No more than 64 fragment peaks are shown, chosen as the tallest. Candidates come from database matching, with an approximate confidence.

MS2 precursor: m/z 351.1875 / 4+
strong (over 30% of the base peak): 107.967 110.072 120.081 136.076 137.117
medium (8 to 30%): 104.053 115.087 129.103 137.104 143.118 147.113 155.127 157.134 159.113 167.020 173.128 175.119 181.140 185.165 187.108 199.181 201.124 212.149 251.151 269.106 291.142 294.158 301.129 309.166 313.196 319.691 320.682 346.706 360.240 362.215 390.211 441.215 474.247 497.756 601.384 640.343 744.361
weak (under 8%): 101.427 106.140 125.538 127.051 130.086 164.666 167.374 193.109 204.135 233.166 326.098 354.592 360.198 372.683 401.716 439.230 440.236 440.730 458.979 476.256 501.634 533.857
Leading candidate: K[Label:13C(6)15N(2)]GDVLHMHYTGK[Label:13C(6)15N(2)] (99%)
Calculated monoisotopic mass: 1400.7206 Da; Error: +0.2 ppm; Explained intensity: 39%; Bond coverage: 8 of 11; Protein match: Peptidyl-prolyl cis-trans isomerase FKBP2 (FKBP2, P26885); Species: Homo sapiens; Order not fixed by the main ion series: K1-D3, M7-H8
Fragment ions:
mz,ion
104.05,imm. M
110.07,imm. H
136.08,imm. Y
137.12,y1-H2O
155.13,y1
212.15,y2
309.17,b3
313.20,y3
372.68,y6²⁺
441.22,y7²⁺
476.26,y4
497.76,y8²⁺
744.36,y6

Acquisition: Taxonomy: Homo sapiens. Recorded for this sample: strain: SNU-1; material: cells; health: stomach cancer; fraction: fraction 7. Digestion protease: trypsin. Instrument and fragmentation method: Q Exactive, HCD.